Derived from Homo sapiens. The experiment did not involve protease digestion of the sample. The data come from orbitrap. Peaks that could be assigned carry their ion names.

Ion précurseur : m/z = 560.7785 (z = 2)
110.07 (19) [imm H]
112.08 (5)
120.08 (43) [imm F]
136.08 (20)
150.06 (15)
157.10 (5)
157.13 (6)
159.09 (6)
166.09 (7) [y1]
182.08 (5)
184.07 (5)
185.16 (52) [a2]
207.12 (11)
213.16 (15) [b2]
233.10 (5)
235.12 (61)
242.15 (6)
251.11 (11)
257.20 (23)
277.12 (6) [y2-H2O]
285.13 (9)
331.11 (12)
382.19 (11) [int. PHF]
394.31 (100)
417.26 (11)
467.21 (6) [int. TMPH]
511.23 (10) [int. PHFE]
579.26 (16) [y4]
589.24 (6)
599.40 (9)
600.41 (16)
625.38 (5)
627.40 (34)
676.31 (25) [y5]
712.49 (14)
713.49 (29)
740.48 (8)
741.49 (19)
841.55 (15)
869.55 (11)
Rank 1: IVTMPHFEF - 98%
Mods: none | Share of listed intensity explained: 30% | Bonds covered: 4 of 8 | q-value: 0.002 | Species: Homo sapiens | Precursor neutral mass: 1119.542 Da | Stretches of unproven order: I1-V2, T3-M4, H6-E8